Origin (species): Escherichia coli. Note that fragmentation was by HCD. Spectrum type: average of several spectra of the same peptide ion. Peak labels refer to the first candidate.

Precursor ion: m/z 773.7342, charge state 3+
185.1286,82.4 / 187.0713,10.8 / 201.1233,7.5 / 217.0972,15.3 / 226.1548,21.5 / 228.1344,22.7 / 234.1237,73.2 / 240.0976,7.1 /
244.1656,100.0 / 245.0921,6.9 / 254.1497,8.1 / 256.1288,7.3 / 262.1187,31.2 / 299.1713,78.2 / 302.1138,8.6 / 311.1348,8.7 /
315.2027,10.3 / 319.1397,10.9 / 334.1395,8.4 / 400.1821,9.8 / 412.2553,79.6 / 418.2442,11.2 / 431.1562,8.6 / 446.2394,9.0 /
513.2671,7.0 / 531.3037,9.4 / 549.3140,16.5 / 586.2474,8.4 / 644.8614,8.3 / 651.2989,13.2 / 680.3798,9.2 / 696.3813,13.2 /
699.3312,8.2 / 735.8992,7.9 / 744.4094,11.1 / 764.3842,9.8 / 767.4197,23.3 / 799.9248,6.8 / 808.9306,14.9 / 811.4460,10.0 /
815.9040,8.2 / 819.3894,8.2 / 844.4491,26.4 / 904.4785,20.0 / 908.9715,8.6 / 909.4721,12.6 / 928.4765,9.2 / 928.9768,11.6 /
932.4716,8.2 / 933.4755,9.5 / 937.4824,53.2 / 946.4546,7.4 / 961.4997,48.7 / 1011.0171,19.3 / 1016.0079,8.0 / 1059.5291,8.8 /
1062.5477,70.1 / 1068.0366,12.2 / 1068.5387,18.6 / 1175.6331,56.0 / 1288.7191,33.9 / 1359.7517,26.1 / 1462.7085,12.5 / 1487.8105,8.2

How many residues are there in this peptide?
The peptide has 22 residues.

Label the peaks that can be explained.
- b2, 185.1286
- int. GE, 187.0713
- y2-H2O, 226.1548
- int. LN, 228.1344
- int. NF-CO, 234.1237
- y2, 244.1656
- int. NF, 262.1187
- b3, 299.1713
- y3, 315.2027
- int. NFG, 319.1397
- int. FGE, 334.1395
- int. AEQA, 400.1821
- y4, 412.2553
- a4, 418.2442
- b4, 446.2394
- y5, 549.3140
- y12^2, 644.8614
- y13^2, 680.3798
- y6, 696.3813
- y14-NH3^2, 735.8992
- y14^2, 744.4094
- y7, 767.4197
- y15-H2O^2, 799.9248
- y15^2, 808.9306
- y16^2, 844.4491
- y8, 904.4785
- y17^2, 908.9715
- y17^2 iso1, 909.4721
- y18-H2O^2, 928.4765
- y18-H2O^2 iso1, 928.9768
- y18^2, 937.4824
- y9, 961.4997
- y19^2, 1011.0171
- y20-NH3^2, 1059.5291
- y10, 1062.5477
- y20^2, 1068.0366
- y20^2 iso1, 1068.5387
- y11, 1175.6331
- y12, 1288.7191
- y13, 1359.7517
- y14, 1487.8105

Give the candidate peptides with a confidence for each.
ALNFGEAEQALLTGHAFHPAPK, near certain

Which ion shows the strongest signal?
m/z 244.1656 = y2; the last 2 residues (PK), charge 1+.

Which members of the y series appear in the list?
y2, y3, y4, y5, y6, y7, y8, y9, y10, y11, y12, y13, y14, y15, y16, y17, y18, y19 and y20.

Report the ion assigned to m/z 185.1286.
The ion b2 gives the peak at m/z 185.1286; it corresponds to the first 2 residues (AL), charge 1+.

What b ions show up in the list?
b2, b3 and b4.